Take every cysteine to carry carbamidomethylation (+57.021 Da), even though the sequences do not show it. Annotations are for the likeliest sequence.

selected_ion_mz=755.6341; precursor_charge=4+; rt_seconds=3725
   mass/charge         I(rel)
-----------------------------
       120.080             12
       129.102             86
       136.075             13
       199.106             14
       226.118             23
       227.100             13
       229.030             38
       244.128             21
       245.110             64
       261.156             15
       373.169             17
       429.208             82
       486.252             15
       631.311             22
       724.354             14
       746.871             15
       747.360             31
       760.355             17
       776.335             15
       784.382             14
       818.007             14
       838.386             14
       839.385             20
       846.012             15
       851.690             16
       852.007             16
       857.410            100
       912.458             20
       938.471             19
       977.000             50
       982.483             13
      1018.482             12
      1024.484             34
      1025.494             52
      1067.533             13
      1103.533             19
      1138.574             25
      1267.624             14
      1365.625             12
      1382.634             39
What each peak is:
y5 631.311
y6 760.355
y7 857.410
y7++ 429.208
y9 1067.533
b16++ 912.458
b17++ 977.000
y7-H2O 839.385
Match: KEPTQAVVEEQVLDKEEPLPEEQRQA
Confidence in the match: uncertain
Other possibilities: nothing close
Probably co-isolated: KDEISVDSLDFNK, 2+, precursor 755.37. Ions: b2 244.128, y2 261.156, b3 373.169, b4 486.252, y7 838.386, y9 1024.484

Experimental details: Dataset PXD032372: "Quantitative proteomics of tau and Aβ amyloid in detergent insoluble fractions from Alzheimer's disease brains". In terms of species, the sample is from Homo sapiens. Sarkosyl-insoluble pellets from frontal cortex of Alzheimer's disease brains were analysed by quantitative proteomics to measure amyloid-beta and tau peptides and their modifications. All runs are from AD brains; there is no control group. Conditions of this sample: material: frontal cortex; clinical group: Alzheimer's disease. Protease: Lys-N. Fragmentation by HCD; spectra measured on Orbitrap Eclipse.